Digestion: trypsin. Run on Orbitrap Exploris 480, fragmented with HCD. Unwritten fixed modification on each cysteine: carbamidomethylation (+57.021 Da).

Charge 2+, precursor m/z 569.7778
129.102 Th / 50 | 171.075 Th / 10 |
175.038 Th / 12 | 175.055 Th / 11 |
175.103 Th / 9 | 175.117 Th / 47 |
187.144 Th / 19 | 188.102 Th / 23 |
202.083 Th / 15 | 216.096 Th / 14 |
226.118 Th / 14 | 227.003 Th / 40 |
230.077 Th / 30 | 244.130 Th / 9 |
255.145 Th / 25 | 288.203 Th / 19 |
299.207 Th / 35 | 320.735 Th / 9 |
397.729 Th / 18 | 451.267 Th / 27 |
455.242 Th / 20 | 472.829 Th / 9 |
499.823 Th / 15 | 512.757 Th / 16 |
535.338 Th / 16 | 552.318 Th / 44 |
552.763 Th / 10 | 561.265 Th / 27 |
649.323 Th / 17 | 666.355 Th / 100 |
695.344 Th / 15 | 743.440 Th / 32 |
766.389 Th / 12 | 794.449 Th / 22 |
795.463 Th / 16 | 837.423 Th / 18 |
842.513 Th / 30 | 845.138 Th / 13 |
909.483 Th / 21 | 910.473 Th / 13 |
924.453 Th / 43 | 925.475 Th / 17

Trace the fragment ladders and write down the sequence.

The neutral mass calculated from the precursor m/z 569.7778 and charge 2+ is 1137.541 Da.

y series | from C-terminus | start H2O + H+ (19.018):
y1 175.117: +156.099 = R
y2 288.203: +113.086 = L/I
y3 451.267: +163.064 = Y
y4 552.318: +101.051 = T
y5 666.355: +114.037 = N
y6 794.449: +128.094 = K
y7 909.483: +115.034 = D
Mass difference, last y ion to MH+: 229.07 = a gap that may be D + N (this step gives no order)

From these steps alone: [gap 229.07]DKNTYLR. Read L as L or I.

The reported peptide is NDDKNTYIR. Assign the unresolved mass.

229.07 = ND (calculated 229.070)
Peptide mass: 1137.541 Da (calculated).

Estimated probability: 99%
Labelled peaks: 175.117 y1, 288.203 y2, 451.267 y3, 552.318 y4, 666.355 y5, 794.449 y6, 397.729 y6^2, 909.483 y7, 455.242 y7^2, 512.757 y8^2, 230.077 b2, 649.323 y5-NH3, 202.083 a2, 561.265 precursor-NH3^2, 188.102 internal NT-CO, 216.096 internal NT, 244.130 internal DK